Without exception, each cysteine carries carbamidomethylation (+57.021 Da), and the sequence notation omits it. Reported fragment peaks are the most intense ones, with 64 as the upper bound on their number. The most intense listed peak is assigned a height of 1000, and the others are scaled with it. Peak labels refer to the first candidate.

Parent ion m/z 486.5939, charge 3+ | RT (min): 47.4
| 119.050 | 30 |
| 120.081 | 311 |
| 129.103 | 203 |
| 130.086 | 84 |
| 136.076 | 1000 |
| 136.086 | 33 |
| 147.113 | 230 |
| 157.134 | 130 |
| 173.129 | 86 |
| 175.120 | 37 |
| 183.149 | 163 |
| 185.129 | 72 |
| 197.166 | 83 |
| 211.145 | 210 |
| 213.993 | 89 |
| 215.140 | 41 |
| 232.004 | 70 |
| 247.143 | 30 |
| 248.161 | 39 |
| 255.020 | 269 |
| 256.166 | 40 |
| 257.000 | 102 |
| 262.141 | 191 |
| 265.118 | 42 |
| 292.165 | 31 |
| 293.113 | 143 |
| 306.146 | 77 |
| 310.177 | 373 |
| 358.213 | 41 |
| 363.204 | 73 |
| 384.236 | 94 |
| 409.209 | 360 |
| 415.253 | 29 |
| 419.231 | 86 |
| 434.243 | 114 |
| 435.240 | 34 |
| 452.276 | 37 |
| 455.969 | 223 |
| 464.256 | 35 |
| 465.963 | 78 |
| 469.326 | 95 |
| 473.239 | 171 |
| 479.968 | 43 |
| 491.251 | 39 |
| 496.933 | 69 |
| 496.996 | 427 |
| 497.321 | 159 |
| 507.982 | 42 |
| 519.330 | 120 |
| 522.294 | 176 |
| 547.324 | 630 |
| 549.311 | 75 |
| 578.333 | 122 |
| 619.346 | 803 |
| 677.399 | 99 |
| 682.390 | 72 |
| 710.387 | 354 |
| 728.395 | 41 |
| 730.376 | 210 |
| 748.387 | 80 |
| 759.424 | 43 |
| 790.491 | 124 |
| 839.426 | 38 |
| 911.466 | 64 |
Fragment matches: 147.113 -> y1, 262.141 -> y2, 409.209 -> y3, 522.294 -> y4, 619.346 -> y5, 310.177 -> y5++, 748.387 -> y6, 292.165 -> b2, 363.204 -> b3, 434.243 -> b4, 547.324 -> b5, 710.387 -> b6, 839.426 -> b7, 129.103 -> y1-H2O, 130.086 -> y1-NH3, 730.376 -> y6-H2O, 519.330 -> a5, 682.390 -> a6, 157.134 -> int. AL-CO, 183.149 -> int. PL-CO, 185.129 -> int. AL, 211.145 -> int. PL, 256.166 -> int. AAL, 265.118 -> int. YQ[Deamidated]-CO, 293.113 -> int. YQ[Deamidated], 306.146 -> int. YAA, 358.213 -> int. PLF, 419.231 -> int. YAAL, 473.239 -> int. PLFD, 120.081 -> imm F, 136.076 -> imm Y
Peptide matches:
- KYAALYQ[Deamidated]PLFDK [firm]
Formula: C71H104N14O19
Theoretical neutral mass: 1456.7602 Da
Error: -0.2 ppm
Cleavages seen: 10 of 11
Taxon: Homo sapiens
Precursor neutral mass: 1456.760 Da
Stretches of unproven order: K1-Y2

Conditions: Sampled organism(s): Homo sapiens. For digestion, trypsin was used. Fragmentation was carried out by HCD.